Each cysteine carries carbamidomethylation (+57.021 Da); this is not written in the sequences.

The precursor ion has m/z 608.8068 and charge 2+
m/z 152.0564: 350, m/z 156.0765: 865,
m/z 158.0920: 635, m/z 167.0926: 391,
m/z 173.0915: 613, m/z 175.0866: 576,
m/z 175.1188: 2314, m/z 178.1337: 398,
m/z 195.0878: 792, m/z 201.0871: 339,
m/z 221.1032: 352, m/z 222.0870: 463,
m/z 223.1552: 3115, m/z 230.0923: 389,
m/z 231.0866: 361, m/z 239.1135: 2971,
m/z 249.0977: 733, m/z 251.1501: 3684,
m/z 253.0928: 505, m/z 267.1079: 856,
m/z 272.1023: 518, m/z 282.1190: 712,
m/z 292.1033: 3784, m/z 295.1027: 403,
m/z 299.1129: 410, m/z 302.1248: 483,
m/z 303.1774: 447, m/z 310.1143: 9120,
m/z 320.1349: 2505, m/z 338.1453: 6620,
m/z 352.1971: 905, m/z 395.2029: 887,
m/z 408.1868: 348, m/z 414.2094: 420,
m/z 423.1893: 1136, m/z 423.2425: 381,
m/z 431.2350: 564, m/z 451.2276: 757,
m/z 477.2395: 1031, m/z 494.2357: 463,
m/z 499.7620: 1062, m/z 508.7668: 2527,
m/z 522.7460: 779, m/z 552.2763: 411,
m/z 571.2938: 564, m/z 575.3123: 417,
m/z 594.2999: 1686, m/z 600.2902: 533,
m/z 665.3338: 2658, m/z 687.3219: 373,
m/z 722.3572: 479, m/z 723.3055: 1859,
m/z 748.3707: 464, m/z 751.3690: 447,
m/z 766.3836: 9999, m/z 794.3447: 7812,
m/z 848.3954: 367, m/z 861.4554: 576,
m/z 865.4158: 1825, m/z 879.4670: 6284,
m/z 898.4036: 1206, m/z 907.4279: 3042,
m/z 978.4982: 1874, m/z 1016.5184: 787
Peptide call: AEHLTAYQGAR
Est. probability: 0.99
Also possible: n/a
Molecular formula: C52H81N17O17
Calculated monoisotopic mass: 1215.5996 Da
Share of listed intensity explained: 54%
Cleavages seen: 8 of 10
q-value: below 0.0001
Stretches of unproven order: A1-E2, G9-A10
Ion assignments: y1-NH3 (158.0920); a2 (173.0915); y1 (175.1188); b2 (201.0871); int. HL-CO (223.1552); int. EH-CO (239.1135); int. EH-H2O (249.0977); int. HL (251.1501); int. EH (267.1079); y3 (303.1774); b3-H2O (320.1349); b3 (338.1453); int. HLT (352.1971); y4-NH3 (414.2094); y4 (431.2350); b4 (451.2276); y9-H2O++ (499.7620); y9++ (508.7668); b5 (552.2763); y5 (594.2999); precursor-NH3++ (600.2902); y6 (665.3338); y7-H2O (748.3707); y7 (766.3836); y8-H2O (861.4554); y8 (879.4670); y9 (1016.5184)
Likely interfering peptide: GDHIADMGSTGR (2+), giving b3 (310.1143); y5 (477.2395); b5 (494.2357); y7 (723.3055); y8 (794.3447); y9 (907.4279)

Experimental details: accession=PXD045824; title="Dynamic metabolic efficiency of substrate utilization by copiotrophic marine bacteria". The study covers Alteromonas macleodii and Ruegeria pomeroyi DSS-3. The sample: strain: DSS-3; material: cells; medium: acetate. Digestion of the proteins employed trypsin. Which instrument? Orbitrap Fusion.